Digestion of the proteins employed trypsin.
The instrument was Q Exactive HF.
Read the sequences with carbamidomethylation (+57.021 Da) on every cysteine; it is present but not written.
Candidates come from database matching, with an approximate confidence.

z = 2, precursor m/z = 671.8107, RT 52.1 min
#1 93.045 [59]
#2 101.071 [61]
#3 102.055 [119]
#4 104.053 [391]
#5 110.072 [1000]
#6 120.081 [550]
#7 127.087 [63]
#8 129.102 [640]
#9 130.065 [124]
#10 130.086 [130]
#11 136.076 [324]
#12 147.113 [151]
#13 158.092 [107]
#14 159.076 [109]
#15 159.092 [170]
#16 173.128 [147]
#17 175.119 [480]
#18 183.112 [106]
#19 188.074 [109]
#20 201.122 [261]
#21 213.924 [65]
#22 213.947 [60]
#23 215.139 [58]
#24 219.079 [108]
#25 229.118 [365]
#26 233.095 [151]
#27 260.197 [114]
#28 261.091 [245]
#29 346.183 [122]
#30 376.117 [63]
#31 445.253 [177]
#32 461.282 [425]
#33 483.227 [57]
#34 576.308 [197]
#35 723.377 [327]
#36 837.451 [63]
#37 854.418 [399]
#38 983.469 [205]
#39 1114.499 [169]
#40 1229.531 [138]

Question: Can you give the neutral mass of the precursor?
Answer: (m/z − 1.00728) × 2 = 1341.607 Da.

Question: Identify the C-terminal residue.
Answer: It is arginine (R).

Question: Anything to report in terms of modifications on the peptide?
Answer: No modification to report.

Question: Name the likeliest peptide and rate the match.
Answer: IDMEMFDGTKR
Chance of being right: 0.99
Alternative assignments: none found

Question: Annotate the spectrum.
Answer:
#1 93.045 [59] unassigned
#2 101.071 [61] unassigned
#3 102.055 [119] imm E
#4 104.053 [391] imm M
#5 110.072 [1000] unassigned
#6 120.081 [550] imm F
#7 127.087 [63] unassigned
#8 129.102 [640] unassigned
#9 130.065 [124] unassigned
#10 130.086 [130] unassigned
#11 136.076 [324] unassigned
#12 147.113 [151] unassigned
#13 158.092 [107] y1-NH3
#14 159.076 [109] int(GT)
#15 159.092 [170] unassigned
#16 173.128 [147] unassigned
#17 175.119 [480] y1
#18 183.112 [106] unassigned
#19 188.074 [109] unassigned
#20 201.122 [261] a2
#21 213.924 [65] unassigned
#22 213.947 [60] unassigned
#23 215.139 [58] unassigned
#24 219.079 [108] unassigned
#25 229.118 [365] b2
#26 233.095 [151] int(ME-CO)
#27 260.197 [114] unassigned
#28 261.091 [245] int(ME)
#29 346.183 [122] unassigned
#30 376.117 [63] int(DME)
#31 445.253 [177] unassigned
#32 461.282 [425] y4
#33 483.227 [57] y8-H2O++
#34 576.308 [197] y5
#35 723.377 [327] y6
#36 837.451 [63] unassigned
#37 854.418 [399] y7
#38 983.469 [205] y8
#39 1114.499 [169] y9
#40 1229.531 [138] y10

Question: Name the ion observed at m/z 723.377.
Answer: Identity of m/z 723.377: y6 - the last 6 residues (FDGTKR), charge 1+.